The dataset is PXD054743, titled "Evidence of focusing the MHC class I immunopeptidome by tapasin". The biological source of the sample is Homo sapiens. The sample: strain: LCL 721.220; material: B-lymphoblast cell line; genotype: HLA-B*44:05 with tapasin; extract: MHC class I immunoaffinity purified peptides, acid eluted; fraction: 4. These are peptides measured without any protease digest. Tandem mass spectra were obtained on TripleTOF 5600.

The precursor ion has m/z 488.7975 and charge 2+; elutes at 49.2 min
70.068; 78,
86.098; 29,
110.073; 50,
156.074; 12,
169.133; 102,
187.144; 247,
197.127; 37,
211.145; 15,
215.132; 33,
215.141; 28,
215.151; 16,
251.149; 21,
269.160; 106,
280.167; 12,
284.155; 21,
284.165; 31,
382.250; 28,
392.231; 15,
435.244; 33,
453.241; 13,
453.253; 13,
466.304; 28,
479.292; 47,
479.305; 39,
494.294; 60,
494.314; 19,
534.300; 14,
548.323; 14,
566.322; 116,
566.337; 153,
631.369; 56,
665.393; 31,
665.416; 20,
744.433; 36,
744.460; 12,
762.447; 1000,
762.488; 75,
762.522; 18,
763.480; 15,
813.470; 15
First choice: TIPVSPLHL
Estimated confidence: confident
Next best: none found
Modified residues: none; Elemental formula: C46H77N11O12; Calculated mass: 975.5753 Da; Precursor mass error: +5.2 ppm; Matched intensity: 73%; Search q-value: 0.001; Protein: Serine/threonine-protein phosphatase 6 regulatory ankyrin repeat subunit C (ANKRD52, Q8NB46); Position in protein: 583-591; Residues the ladder does not order: T1-I2, H8-L9
Annotation:
y2: 269.16
y3: 382.25
y4: 479.29
y5: 566.34
y6: 665.39
y7: 762.45
b2: 215.14
y2-H2O: 251.15
y5-H2O: 548.32
y7-H2O: 744.43
b2-H2O: 197.13
a2: 187.14
int. IP: 211.15
int. PVSPL: 494.29
imm P: 70.07
imm L/I: 86.10
imm H: 110.07